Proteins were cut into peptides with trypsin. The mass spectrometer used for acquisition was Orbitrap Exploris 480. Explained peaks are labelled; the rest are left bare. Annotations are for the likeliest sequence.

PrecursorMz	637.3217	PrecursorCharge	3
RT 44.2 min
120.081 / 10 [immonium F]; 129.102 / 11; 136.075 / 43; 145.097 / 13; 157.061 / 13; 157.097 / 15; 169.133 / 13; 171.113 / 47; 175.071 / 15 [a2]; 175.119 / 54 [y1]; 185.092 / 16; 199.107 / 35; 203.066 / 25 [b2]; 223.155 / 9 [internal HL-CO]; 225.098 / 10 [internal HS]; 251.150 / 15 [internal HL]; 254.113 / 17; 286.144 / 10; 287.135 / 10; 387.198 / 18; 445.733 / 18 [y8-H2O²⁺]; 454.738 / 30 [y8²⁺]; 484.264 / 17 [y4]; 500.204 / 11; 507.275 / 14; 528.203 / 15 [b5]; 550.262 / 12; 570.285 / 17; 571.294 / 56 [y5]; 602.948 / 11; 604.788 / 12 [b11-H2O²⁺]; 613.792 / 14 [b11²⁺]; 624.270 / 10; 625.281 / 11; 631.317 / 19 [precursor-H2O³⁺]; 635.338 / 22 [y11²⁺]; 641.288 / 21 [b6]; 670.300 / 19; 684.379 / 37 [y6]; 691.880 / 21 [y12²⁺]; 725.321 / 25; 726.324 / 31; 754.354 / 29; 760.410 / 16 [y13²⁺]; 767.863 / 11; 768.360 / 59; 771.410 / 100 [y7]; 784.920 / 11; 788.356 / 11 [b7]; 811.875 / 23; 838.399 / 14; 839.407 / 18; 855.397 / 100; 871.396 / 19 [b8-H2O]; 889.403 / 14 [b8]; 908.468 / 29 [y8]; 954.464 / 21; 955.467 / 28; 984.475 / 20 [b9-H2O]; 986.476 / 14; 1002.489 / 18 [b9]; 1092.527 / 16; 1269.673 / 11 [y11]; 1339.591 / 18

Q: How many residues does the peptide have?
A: 17 residues long.

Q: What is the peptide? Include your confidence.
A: SDSTHLFTLHSISHATR
Estimated probability: 0.99